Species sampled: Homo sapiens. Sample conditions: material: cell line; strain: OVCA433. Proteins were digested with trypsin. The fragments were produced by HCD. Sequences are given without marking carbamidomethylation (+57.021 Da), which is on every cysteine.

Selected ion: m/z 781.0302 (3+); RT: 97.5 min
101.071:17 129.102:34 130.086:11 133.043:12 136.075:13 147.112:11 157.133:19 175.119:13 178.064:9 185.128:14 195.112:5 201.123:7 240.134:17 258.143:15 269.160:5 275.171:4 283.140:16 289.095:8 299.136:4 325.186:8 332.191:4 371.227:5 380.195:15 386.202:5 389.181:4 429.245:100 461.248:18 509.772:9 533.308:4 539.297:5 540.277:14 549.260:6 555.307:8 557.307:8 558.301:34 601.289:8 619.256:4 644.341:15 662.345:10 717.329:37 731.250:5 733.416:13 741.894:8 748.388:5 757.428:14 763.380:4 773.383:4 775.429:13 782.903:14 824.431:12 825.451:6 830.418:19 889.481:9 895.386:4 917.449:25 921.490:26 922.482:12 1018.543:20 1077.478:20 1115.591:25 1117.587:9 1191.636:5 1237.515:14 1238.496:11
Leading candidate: EKQYLINSQCCSLCQPGQK
Confidence in the match: 99%
PTMs: only the fixed ones | Formula: C96H157N29O33S3 | Calculated mass: 2340.0661 Da | Explained intensity: 57% | Bond coverage: 16 of 18 | Protein: Tumor necrosis factor receptor superfamily member 5 (CD40, P25942) | Residues: 28-46 | Protein's organism: Homo sapiens | Neutral mass: 2340.069 Da
Peaks accounted for:
101.071: immonium Q
129.102: y1-18
130.086: y1-17
133.043: immonium C(cam)
136.075: immonium Y
147.112: y1
201.123: SL internal
240.134: b2-18
258.143: b2
275.171: y2
283.140: QPG internal
289.095: QC internal
332.191: y3
386.202: b3
429.245: y4
533.308: KQYL internal
540.277: y5-17
549.260: b4
557.307: y5
619.256: y10^2
644.341: b5-18
662.345: b5
717.329: y6
757.428: b6-18
775.429: b6
830.418: y7
889.481: b7
917.449: y8
1077.478: y9
1237.515: y10